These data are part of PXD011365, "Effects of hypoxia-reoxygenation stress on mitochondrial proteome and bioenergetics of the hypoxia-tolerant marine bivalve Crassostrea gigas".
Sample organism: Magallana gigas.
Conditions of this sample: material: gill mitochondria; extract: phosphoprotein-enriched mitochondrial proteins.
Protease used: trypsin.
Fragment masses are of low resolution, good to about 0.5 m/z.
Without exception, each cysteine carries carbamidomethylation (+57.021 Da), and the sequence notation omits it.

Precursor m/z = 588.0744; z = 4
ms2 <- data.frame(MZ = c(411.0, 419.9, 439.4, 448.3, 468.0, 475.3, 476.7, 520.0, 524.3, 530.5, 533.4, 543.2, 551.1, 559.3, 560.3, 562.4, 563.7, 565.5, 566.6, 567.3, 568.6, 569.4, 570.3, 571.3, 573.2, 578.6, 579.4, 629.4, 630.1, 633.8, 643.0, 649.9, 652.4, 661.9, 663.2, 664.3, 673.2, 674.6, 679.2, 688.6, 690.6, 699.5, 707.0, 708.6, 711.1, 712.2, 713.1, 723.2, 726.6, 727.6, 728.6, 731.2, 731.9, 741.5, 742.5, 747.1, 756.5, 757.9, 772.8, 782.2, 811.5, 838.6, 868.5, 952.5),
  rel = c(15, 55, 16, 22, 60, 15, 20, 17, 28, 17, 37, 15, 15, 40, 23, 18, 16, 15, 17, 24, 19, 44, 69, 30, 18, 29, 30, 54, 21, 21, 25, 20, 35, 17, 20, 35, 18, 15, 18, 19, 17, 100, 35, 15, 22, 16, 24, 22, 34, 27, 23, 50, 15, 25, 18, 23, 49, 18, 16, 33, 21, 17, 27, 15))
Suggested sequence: GDNDILHYVVSALGGPPTALVIK, probability 0.99
Modifications: none | Monoisotopic mass: 2348.2740 Da | Observed mass: 2348.268 Da
Interpreted peaks: [(543.2, "y5"), (741.5, "y7 +PT"), (838.6, "y8 +P"), (419.9, "y8^2+"), (952.5, "y10 +GG"), (533.4, "y11^2+ +L"), (661.9, "y14^2+ +VSA"), (726.6, "y21^3+"), (643.0, "b12^2+"), (699.5, "b13^2+ +L"), (756.5, "b15^2+ +GG")]